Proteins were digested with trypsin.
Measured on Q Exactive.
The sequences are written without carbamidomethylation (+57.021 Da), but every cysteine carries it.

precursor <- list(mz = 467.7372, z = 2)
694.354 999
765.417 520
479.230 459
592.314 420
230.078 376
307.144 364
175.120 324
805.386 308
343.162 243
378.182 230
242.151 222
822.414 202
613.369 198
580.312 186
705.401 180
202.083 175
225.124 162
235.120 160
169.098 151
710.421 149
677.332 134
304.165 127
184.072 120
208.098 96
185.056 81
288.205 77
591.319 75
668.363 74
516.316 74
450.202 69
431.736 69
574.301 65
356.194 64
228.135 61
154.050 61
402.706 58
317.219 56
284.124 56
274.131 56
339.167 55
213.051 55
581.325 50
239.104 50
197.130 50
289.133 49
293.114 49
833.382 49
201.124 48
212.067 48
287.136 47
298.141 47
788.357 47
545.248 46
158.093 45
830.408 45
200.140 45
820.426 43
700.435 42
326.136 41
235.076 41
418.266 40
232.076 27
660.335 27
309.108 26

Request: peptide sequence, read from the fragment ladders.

The neutral mass calculated from the precursor m/z 467.7372 and charge 2+ is 933.460 Da.

Series: y; read from: C-terminus; start: water plus a proton (19.018):
y2 307.144: +288.126 = tentatively C(+57.02) + K, order unknown
y3 378.182: +71.038 = A
y4 479.230: +101.048 = T
y5 592.314: +113.084 = L/I
y6 705.401: +113.087 = L/I
y7 820.426: +115.025 = D
From the last y ion up to MH+: 114.04 = N

Series: b; read from: N-terminus; start: a proton (1.007):
b2 230.078: +229.071 = tentatively D + N, order unknown
b3 343.162: +113.084 = L/I
b(n) 788.357: +445.195 = an unassigned stretch
From: last b ion; to: whole peptide (MH+ - H2O); difference: 128.10 = K

Given the precursor mass, the b ion at 788.357 and the y ion at 307.144 break bonds that are 160.03 apart: C(+57.02)

Spectrum assigned to NDLLTACK (calc. 933.459 Da). The ladders do not distinguish L from I.

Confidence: confident
Annotation:
ion	m/z
a2	202.083
b2-H2O	212.067
b2-NH3	213.051
b2	230.078
y2-H2O	289.133
y2	307.144
b3-NH3	326.136
b3	343.162
y3	378.182
y4	479.230
y5-H2O	574.301
y5	592.314
y6	705.401
b7	788.357
y7	820.426